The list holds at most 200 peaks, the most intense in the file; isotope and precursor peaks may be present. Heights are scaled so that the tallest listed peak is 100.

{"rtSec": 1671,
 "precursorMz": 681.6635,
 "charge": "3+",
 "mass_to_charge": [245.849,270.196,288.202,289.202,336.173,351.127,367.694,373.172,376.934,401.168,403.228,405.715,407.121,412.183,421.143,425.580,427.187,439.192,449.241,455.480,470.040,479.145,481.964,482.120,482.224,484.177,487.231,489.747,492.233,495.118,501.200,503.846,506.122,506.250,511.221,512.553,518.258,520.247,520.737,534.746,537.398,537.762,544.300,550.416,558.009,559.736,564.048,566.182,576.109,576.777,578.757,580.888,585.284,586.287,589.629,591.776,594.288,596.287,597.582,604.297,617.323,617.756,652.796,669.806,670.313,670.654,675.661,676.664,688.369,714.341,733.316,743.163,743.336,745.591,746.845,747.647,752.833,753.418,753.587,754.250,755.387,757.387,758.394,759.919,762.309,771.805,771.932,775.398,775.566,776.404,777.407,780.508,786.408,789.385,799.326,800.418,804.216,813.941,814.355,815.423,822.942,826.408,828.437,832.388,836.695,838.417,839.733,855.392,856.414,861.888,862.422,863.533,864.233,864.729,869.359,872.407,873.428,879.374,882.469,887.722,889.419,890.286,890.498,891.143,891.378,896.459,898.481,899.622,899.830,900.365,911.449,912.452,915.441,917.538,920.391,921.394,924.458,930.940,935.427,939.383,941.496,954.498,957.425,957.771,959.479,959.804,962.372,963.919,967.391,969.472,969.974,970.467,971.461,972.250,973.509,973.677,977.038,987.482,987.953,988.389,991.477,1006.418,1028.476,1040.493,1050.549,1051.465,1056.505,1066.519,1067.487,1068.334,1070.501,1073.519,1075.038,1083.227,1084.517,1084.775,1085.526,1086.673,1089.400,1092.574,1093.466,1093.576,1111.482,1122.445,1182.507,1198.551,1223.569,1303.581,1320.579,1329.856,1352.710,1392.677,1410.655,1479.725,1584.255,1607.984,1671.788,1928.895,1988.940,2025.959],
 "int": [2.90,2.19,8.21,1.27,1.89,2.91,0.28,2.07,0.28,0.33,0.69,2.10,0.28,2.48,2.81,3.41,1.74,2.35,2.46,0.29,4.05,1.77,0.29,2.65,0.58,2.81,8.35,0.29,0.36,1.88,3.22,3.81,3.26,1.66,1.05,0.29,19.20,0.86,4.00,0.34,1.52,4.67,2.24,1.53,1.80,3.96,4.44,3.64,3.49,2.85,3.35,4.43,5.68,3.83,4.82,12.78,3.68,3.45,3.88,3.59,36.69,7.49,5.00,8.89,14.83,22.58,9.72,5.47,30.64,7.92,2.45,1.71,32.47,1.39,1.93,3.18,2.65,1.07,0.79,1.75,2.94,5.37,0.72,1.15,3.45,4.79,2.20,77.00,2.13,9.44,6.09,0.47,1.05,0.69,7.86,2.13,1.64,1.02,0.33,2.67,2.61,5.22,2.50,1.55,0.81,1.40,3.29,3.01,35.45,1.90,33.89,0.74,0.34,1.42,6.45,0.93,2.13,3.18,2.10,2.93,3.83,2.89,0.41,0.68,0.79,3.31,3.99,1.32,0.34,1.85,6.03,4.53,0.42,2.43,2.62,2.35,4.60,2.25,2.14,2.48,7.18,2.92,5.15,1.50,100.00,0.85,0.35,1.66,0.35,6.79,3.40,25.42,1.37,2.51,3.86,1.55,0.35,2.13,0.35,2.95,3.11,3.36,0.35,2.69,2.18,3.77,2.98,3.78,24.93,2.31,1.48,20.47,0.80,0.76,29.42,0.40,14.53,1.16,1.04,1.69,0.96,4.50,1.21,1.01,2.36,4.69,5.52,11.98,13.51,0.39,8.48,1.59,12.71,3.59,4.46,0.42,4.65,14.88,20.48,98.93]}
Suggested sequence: FDHTIEINNPSSAVDDIR, 99%
Modifications: none | Calculated monoisotopic mass: 2041.9705 Da | Precursor mass error: -0.9 ppm | Intensity explained: 47% | Neutral mass: 2041.969 Da
Peak labels:
ion	m/z
y9	959.479
y7	775.398
y5	617.323
b7	856.414
y8	862.422
b6	743.336
y6	688.369
b9	1084.517
b8	970.467
b9-17	1067.487
y10	1073.519
y4	518.258
b9 iso1	1085.526
parent-18(3+)	675.661
y7 iso1	776.404
b12-17(2+)	669.806
y2	288.202
y7 iso2	777.407
y11-18(2+)	585.284
y7-18	757.387
y11(2+)	594.288
b5-18	596.287
b4	501.200
y10-17	1056.505
internal-SAVD	373.172
y6-17(2+)	336.173
b7-18	838.417
y7-18 iso1	758.394
y3	403.228
internal-AVDD	401.168

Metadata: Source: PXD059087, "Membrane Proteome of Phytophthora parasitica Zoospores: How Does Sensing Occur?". The biological material was derived from Phytophthora nicotianae. The study asks which membrane proteins of Phytophthora parasitica zoospores could mediate environmental sensing, and whether they are polarized between flagella and cell body. Flagella and cell bodies were separated by vortexing, enriched for membrane proteins, gel-fractionated into bands and analysed by label-free LC-MS/MS in four biological replicates per fraction. The sample: material: zoospore flagella membrane fraction; time: zoospore stage; medium: V8 liquid medium, then 2% water agar for 7 days, zoospores released in water; extract: membrane-enriched (Mem-PER), SDS-PAGE gel band in-gel tryptic digest. Digestion of the proteins employed trypsin. What were the spectra measured on? timsTOF Pro.